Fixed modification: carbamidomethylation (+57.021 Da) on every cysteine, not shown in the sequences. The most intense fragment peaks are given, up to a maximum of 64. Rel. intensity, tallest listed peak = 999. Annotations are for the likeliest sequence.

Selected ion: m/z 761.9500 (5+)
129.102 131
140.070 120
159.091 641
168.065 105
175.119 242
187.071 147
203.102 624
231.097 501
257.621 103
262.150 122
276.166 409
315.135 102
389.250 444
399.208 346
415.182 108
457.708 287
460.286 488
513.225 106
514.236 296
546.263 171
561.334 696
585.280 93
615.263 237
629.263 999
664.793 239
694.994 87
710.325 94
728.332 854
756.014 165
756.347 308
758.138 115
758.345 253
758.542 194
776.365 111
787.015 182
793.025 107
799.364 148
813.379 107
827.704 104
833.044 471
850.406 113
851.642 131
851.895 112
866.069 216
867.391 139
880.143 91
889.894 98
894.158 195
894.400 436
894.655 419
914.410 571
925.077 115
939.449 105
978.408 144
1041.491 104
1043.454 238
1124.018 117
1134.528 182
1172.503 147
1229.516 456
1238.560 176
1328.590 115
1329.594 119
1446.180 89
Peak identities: W immonium (159.09), y1 (175.12), int EG (187.07), int TE-CO (203.10), int TE (231.10), y4++ (257.62), y2 (262.15), y5++ (315.14), y3 (399.21), int VGEE (415.18), y7++ (457.71), y8-H2O++ (513.23), y4 (514.24), y15+++ (585.28), y10++ (615.26), y5 (629.26), y11++ (664.79), y6-H2O (710.33), y6 (728.33), y20+++ (756.35), parent-H2O^5 (758.35), parent-NH3^5 (758.54), y21+++ (799.36), y14++ (813.38), y22+++ (833.04), y23+++ (866.07), y7 (914.41), y18++ (1041.49), y8 (1043.45), y9 (1172.50), y10 (1229.52), y11 (1328.59), y11 isotope (1329.59)
Possible sequences:
1. (+42.01)-WSSTHPRRCVTEGQGDRQPTVVGEEWVDDHSR (0.90)
Mods: acetylation on the N-terminus | Bonds covered: 18 of 31 | Species: Homo sapiens | Neutral mass: 3804.714 Da | Order not fixed by the main ion series: W1-C9, G13-Q14, G15-R17, P19-V21

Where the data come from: Sample: Homo sapiens. Precursor fragmentation: HCD.